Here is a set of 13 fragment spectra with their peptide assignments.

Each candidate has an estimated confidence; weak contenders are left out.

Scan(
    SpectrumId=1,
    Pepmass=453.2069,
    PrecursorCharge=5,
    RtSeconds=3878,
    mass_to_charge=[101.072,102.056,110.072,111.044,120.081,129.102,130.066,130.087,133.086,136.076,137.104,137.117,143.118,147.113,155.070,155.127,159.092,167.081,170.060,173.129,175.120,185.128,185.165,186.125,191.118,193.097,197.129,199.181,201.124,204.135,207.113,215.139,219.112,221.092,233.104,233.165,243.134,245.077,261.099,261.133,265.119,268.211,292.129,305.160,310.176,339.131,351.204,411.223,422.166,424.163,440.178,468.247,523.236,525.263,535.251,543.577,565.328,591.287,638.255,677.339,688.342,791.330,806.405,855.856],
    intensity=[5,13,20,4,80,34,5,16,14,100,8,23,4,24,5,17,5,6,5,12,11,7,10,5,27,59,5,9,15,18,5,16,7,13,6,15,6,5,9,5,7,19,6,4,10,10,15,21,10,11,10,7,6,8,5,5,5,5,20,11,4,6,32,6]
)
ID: GYAFIEYEHERDM(+15.99)HSAYK
Assignment confidence: probable, 90%
Mass error: +5.9 ppm
From protein: U1 small nuclear ribonucleoprotein 70 kDa (SNRNP70, P08621)
Peak identities: y1 (147.113), y2 (310.176), y4 (468.247), y13++ (855.856), b2 (221.092), b3 (292.129), y1-H2O (129.102), y1-NH3 (130.087), y6-CH4SO (688.342), a2 (193.097), imm. E (102.056), imm. H (110.072), imm. F (120.081), imm. Y (136.076)

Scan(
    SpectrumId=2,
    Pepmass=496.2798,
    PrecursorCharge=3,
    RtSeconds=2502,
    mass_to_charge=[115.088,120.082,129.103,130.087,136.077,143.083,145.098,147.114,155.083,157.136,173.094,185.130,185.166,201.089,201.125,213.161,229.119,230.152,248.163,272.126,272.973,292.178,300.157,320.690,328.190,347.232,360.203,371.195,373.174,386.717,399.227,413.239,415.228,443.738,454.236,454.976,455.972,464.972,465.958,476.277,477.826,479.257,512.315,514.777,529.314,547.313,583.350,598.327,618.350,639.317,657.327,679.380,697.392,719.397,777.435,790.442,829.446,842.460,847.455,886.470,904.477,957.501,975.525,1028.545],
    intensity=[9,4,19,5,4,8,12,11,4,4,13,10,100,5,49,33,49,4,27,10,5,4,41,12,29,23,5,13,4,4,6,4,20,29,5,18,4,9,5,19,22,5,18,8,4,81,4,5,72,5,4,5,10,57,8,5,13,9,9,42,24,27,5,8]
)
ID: LVDLAAGGATAAEVTK
Assignment confidence: confident, 99%
Mass error: +9.2 ppm
From protein: Protein ripply1 (RIPPLY1, Q0D2K3)
Peak identities: y1 (147.114), y2 (248.163), y3 (347.232), y4 (476.277), y5 (547.313), y6 (618.350), y7 (719.397), y7++ (360.203), y8 (790.442), y9 (847.455), y10 (904.477), y11 (975.525), b2 (213.161), b3 (328.190), b5 (512.315), b6 (583.350), b8 (697.392), y1-H2O (129.103), y1-NH3 (130.087), y2-H2O (230.152), y8-H2O++ (386.717), y9-H2O (829.446), y9-H2O++ (415.228), y10-H2O (886.470), y10-H2O++ (443.738), y11-H2O (957.501), y11-H2O++ (479.257), y12-H2O (1028.545), y12-H2O++ (514.777), b8-H2O (679.380), a2 (185.166), int(AA-CO) (115.088), int(AA) (143.083), int(AT-CO) (145.098), int(AT-H2O) (155.083), int(LA-CO) (157.136), int(AT) (173.094), int(LA) (185.130), int(AE) (201.089), int(VT) (201.125), int(DL) (229.119), int(AAE) (272.126), int(DLA) (300.157), int(DLAA) (371.195), int(TAAE) (373.174), int(VDLA) (399.227)

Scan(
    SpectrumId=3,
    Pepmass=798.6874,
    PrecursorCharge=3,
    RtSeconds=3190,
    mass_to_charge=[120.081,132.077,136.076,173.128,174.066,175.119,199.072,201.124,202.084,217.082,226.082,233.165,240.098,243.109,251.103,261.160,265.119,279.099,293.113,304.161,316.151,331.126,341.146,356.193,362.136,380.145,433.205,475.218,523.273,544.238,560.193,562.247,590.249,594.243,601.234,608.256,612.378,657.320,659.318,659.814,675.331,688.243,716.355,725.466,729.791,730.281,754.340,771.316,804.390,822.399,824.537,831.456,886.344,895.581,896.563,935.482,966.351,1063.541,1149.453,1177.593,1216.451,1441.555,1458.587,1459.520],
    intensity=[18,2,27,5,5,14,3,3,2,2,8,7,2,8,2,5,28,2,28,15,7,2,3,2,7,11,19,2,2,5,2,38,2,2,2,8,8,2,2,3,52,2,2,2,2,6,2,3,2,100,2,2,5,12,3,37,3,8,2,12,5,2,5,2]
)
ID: YESLDYDNSENQLFLEEER via the M+1 peak
Assignment confidence: probable, 90%
From protein: H(+)/Cl(-) exchange transporter 7 (CLCN7, P51798)
Peak identities: y1 (175.119), y2 (304.161), y3 (433.205), y4 (562.247), y5 (675.331), y6 (822.399), y7 (935.482), y8 (1063.541), y9 (1177.593), b2 (293.113), b3 (380.145), b5 (608.256), b6 (771.316), b7 (886.344), y4-H2O (544.238), y5-H2O (657.320), y6-H2O (804.390), y8-H2O++ (523.273), b3-H2O (362.136), b4-H2O (475.218), b5-H2O (590.249), a2 (265.119), int(SL-CO) (173.128), int(ES-H2O) (199.072), int(SL) (201.124), int(NS) (202.084), int(ES) (217.082), int(LF-CO) (233.165), int(NQ) (243.109), int(DY-CO) (251.103), int(LF) (261.160), int(DY) (279.099), int(SLD) (316.151), int(NSE) (331.126), int(NQL) (356.193), imm. F (120.081), imm. Y (136.076)

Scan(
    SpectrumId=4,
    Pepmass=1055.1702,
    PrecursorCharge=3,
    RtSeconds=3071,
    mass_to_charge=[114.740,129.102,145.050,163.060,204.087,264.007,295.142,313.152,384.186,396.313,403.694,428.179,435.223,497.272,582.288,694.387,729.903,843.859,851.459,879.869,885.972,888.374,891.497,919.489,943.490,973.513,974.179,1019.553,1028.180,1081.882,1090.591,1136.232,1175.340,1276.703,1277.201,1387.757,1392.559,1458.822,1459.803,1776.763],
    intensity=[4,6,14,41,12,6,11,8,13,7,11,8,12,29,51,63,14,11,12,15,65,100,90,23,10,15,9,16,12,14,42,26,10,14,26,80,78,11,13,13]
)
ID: TPSTMENDSSNLDPSQAPSLAQPLVFSNSK via the M+1 peak
Assignment confidence: probable, 90%
From protein: Ubiquitin-associated protein 2-like (UBAP2L, Q14157)
Peak identities: y4 (435.223), y5 (582.288), y8 (891.497), y9 (1019.553), y10 (1090.591), y13 (1387.757), y13++ (694.387), y14++ (729.903), y17++ (885.972), y18++ (943.490), b13 (1392.559), y1-H2O (129.102), int(PSQ-H2O) (295.142), int(PSQ) (313.152), int(PSQA) (384.186), int(DPSQ) (428.179), int(PSLAQ) (497.272)

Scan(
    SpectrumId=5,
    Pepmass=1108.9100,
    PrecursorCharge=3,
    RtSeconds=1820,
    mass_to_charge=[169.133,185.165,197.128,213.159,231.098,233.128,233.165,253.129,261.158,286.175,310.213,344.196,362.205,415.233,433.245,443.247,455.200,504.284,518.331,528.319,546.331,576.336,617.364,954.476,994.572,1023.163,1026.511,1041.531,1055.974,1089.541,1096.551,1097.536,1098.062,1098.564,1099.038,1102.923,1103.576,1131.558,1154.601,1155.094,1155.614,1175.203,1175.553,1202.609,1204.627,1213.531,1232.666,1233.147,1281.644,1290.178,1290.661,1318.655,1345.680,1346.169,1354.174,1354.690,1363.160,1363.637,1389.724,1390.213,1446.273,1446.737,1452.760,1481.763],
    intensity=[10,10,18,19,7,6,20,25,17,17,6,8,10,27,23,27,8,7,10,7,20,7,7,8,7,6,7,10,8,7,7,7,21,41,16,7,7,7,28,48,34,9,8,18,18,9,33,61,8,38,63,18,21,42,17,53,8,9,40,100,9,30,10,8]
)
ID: FLTALAQDGVIN(+0.98)EEALSVTELDRVYGGLTTK
Assignment confidence: probable, 85%
Mass error: -1.7 ppm
From protein: Programmed cell death 6-interacting protein (PDCD6IP, Q8WUM4)
Peak identities: y6 (576.336), y9 (994.572), y13 (1452.760), y20++ (1098.564), y21++ (1155.094), y22++ (1204.627), y23++ (1233.147), y24++ (1290.661), y25++ (1354.690), y26++ (1390.213), y27++ (1446.737), b2 (261.158), b3 (362.205), b4 (433.245), b5 (546.331), b6 (617.364), y20-H2O++ (1089.541), y24-H2O++ (1281.644), y25-H2O++ (1345.680), y25-NH3++ (1346.169), b3-H2O (344.196), b4-H2O (415.233), b5-H2O (528.319), a2 (233.165), a5 (518.331), precursor-H2O+++ (1102.923), int(VI-CO) (185.165), int(VI) (213.159), int(TE) (231.098), int(LTA) (286.175), int(VTEL) (443.247)

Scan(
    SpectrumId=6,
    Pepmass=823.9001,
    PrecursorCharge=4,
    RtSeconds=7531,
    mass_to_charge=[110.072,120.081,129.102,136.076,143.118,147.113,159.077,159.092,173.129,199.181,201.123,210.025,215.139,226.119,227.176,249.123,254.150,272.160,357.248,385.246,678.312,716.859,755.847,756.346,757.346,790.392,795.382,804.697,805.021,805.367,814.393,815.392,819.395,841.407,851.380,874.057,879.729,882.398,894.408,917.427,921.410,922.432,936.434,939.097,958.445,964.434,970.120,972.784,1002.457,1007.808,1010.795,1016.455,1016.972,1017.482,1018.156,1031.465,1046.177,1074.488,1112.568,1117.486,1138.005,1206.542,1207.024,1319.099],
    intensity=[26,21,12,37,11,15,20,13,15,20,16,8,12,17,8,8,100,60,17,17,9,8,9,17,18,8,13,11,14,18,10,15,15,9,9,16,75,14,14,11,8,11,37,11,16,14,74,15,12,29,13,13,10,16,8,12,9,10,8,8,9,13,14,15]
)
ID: ASLLTGLPQHQN(+0.98)GMYGLHQDVHHFNSFDK
Assignment confidence: probable, 90%
Other possibilities: ASLLTGLPQHQ(+0.98)NGMYGLHQDVHHFNSFDK (unlikely, 10%)
The doubt is over which residue is modified.
Mass error: +5.9 ppm
From protein: N-sulphoglucosamine sulphohydrolase (SGSH, P51688)
Peak identities (first sequence): y1 (147.113), y6 (757.346), y7 (894.408), y8 (1031.465), y12++ (755.847), y15++ (922.432), y17++ (1016.455), y19++ (1138.005), y20++ (1206.542), y20+++ (804.697), y22++ (1319.099), y22+++ (879.729), y23+++ (917.427), y24+++ (936.434), y25+++ (970.120), y26+++ (1007.808), b2 (159.077), b3 (272.160), b4 (385.246), y1-H2O (129.102), y11-H2O++ (678.312), b3-H2O (254.150), b14-NH3++ (716.859), a4 (357.248), precursor-H2O++++ (819.395), int(SL-CO) (173.129), int(LL-CO) (199.181), int(SL) (201.123), int(LT) (215.139), int(PQ) (226.119), int(LL) (227.176), imm. H (110.072), imm. F (120.081), imm. Y (136.076)

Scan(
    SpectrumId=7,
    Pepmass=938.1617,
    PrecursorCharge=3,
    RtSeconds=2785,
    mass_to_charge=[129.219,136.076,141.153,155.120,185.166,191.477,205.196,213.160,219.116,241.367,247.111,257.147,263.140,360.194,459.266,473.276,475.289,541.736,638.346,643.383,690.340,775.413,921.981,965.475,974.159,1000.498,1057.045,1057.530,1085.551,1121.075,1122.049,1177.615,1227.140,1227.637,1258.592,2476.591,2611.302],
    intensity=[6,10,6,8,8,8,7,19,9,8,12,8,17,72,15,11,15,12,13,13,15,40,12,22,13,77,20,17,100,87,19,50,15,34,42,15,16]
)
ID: VLM(+15.99)VLAGLASSTADIQHNTVHYGSALK
Assignment confidence: probable, 90%
Mass error: +1.5 ppm
From protein: Carbohydrate sulfotransferase 8 (CHST8, Q9H2A9)
Peak identities: y5 (475.289), y6 (638.346), y7 (775.413), y19++ (1000.498), y20++ (1057.045), y21++ (1085.551), y22++ (1121.075), y23++ (1177.615), y24++ (1227.140), b2 (213.160), b3 (360.194), b4 (459.266), b6 (643.383), a2 (185.166), int(M(+15.99)V-CO) (219.116), int(M(+15.99)V) (247.111), imm. Y (136.076), y24++ isotope (1227.637)

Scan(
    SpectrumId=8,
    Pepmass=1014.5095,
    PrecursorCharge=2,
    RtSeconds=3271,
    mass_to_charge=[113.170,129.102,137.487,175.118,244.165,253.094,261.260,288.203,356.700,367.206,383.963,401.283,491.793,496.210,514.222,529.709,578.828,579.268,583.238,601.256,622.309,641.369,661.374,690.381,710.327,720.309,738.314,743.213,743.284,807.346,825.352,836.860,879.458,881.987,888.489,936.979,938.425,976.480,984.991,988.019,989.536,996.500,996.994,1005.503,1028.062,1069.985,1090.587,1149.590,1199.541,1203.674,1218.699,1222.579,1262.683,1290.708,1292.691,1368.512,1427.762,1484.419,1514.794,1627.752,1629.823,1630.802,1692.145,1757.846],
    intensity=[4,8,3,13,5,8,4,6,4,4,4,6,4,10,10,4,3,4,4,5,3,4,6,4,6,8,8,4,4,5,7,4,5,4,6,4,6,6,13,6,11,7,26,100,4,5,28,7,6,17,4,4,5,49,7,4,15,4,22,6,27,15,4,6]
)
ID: (+42.01)-NNKDSHSLTTNIMEILR
Assignment confidence: confident, 99%
Mass error: -3.0 ppm
From protein: Fibrinogen alpha chain (FGA, P02671)
Peak identities: y1 (175.118), y2 (288.203), y3 (401.283), y5 (661.374), y7 (888.489), y8 (989.536), y9 (1090.587), y10 (1203.674), y11 (1290.708), y12 (1427.762), y13 (1514.794), y14 (1629.823), y15++ (879.458), b4 (514.222), b5 (601.256), b6 (738.314), b7 (825.352), b8 (938.425), b14 (1627.752), b2-H2O (253.094), b4-H2O (496.210), b5-H2O (583.238), b6-H2O (720.309), b7-H2O (807.346), precursor-H2O++ (1005.503)

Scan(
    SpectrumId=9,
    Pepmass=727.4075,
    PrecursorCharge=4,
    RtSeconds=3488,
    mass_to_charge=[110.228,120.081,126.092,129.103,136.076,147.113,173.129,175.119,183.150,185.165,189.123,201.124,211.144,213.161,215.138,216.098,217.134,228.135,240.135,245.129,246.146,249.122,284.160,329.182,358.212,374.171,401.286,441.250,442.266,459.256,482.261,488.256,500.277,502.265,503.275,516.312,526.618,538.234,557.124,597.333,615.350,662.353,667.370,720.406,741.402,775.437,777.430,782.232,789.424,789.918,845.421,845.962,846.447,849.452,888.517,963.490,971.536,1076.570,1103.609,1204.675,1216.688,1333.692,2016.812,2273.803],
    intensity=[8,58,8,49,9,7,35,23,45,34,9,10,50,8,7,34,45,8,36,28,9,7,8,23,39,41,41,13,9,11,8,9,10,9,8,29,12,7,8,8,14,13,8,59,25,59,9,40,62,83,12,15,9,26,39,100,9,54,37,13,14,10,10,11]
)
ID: KFSLDALITNILPFEKINEGFDLLR
Assignment confidence: confident, 99%
Mass error: +1.9 ppm
From protein: Alcohol dehydrogenase 1C (ADH1C, P00326)
Peak identities: y1 (175.119), y3 (401.286), y4 (516.312), y6 (720.406), y7 (849.452), y8 (963.490), y9 (1076.570), y10 (1204.675), y11 (1333.692), y11++ (667.370), y13++ (789.424), y13+++ (526.618), y14++ (845.962), b6 (662.353), b7 (775.437), b8 (888.517), b10 (1103.609), b11 (1216.688), b4-NH3 (459.256), int(SL-CO) (173.129), int(LP-CO) (183.150), int(SL) (201.124), int(LP) (211.144), int(IT) (215.138), int(TN) (216.098), int(PF-CO) (217.134), int(NI) (228.135), int(PF) (245.129), int(ITN) (329.182), int(LPF) (358.212), int(PFE) (374.171), int(LITN) (442.266), int(PFEK) (502.265), int(PFEKI) (615.350), imm. F (120.081), y13++ isotope (789.918)

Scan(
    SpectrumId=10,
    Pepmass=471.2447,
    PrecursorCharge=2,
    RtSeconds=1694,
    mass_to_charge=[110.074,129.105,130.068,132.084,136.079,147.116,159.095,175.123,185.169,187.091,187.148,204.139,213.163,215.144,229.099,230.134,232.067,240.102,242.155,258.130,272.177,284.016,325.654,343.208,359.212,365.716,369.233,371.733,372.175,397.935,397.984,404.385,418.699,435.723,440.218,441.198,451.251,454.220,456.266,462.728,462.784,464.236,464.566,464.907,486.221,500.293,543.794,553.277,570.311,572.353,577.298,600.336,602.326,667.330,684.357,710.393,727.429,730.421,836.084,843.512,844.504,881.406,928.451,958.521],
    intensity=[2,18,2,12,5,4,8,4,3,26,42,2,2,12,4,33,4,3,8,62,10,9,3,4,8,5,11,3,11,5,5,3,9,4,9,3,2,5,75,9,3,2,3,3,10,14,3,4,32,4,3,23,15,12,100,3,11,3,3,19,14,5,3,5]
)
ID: KENNSPPR
Assignment confidence: probable, 85%
Mass error: +2.3 ppm
From protein: Dyslexia-associated protein KIAA0319 (KIAA0319, Q5VV43)
Peak identities: y2 (272.177), b4 (486.221), y5-NH3 (553.277), precursor-NH3++ (462.728)

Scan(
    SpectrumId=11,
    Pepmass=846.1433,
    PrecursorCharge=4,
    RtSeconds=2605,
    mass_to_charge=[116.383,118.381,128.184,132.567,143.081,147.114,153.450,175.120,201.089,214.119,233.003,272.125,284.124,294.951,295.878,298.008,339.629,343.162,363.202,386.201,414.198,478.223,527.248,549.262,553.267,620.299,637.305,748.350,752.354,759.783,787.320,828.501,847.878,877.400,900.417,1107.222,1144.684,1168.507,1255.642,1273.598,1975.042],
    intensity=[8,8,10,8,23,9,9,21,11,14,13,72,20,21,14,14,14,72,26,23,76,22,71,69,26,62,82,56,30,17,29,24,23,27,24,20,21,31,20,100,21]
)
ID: AAEAAPPTQEAQGETEPTEQAPDALEQAADTSR via the M+1 peak
Assignment confidence: probable, 90%
From protein: Cell cycle and apoptosis regulator protein 2 (CCAR2, Q8N163)
Peak identities: y1 (175.120), y3 (363.202), y4 (478.223), y5 (549.262), y6 (620.299), y7 (748.350), y8 (877.400), y12 (1273.598), y12++ (637.305), y17++ (900.417), b2 (143.081), b3 (272.125), b4 (343.162), b5 (414.198), a5 (386.201), int(APD) (284.124), int(PTQEA) (527.248)

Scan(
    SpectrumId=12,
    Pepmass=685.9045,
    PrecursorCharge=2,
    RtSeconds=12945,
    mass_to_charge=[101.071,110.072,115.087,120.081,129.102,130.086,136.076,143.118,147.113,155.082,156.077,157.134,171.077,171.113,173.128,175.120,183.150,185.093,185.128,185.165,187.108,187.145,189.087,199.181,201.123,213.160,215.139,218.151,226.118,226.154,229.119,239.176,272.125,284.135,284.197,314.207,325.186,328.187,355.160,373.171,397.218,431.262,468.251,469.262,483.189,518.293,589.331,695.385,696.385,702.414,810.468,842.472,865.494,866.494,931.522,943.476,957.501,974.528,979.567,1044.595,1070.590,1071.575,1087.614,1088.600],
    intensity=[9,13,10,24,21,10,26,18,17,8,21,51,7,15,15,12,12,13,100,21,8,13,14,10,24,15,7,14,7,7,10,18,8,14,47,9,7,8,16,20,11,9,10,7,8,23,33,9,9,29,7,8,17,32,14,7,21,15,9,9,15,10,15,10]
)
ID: ALVLDR(+0.98)LASNVAK
Assignment confidence: confident, 99%
Mass error: +1.1 ppm
From protein: Zinc finger protein Aiolos (IKZF3, Q9UKT9)
Peak identities: y1 (147.113), y2 (218.151), y4 (431.262), y5 (518.293), y6 (589.331), y7 (702.414), y9 (974.528), y10 (1087.614), b2 (185.128), b3 (284.197), y1-H2O (129.102), y1-NH3 (130.086), y2-NH3 (201.123), y8-NH3 (842.472), y9-NH3 (957.501), y10-NH3 (1070.590), a2 (157.134), int(VA-CO) (143.118), int(VA) (171.113), int(LV-CO) (185.165), int(LV) (213.160), int(LD) (229.119), int(VLD) (328.187)

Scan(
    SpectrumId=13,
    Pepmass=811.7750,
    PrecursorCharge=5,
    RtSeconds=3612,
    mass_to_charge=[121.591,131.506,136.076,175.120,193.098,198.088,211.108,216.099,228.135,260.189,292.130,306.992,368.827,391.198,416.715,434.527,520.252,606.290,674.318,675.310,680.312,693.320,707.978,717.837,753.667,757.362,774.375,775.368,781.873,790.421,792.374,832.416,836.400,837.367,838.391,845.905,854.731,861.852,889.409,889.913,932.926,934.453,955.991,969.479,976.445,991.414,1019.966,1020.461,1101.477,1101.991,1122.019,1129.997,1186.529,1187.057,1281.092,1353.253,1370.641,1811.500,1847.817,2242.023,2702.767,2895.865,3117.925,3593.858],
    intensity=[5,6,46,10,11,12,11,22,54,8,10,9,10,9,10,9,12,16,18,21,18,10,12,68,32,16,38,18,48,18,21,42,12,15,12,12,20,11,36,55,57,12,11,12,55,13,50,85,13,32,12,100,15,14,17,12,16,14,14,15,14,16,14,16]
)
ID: LNYQSSVQGSSQSQSTLGYSSSSQQSSQYHPSHQAHR via the M+1 peak
Assignment confidence: probable, 90%
From protein: Cyclin-dependent kinase 19 (CDK19, Q9BWU1)
Peak identities: y1 (175.120), y7 (832.416), y7++ (416.715), y8 (969.479), y11++ (674.318), y12++ (717.837), y13++ (781.873), y14++ (845.905), y15++ (889.409), y16++ (932.926), y17++ (976.445), y18++ (1019.966), y18+++ (680.312), y19++ (1101.477), y20++ (1129.997), y20+++ (753.667), y21++ (1186.529), b2 (228.135), b3 (391.198), b5 (606.290), b6 (693.320), b7 (792.374), y14-NH3++ (837.367), y16-NH3 (1847.817), b2-NH3 (211.108), b6-H2O (675.310), b7-H2O (774.375), b7-NH3 (775.368), int(QS-H2O) (198.088), int(QS) (216.099), int(YQ) (292.130), imm. Y (136.076), y15++ isotope (889.913), y18++ isotope (1020.461)

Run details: The sample under study is from Homo sapiens. Proteins were cut into peptides with trypsin. Fragmentation was done with HCD.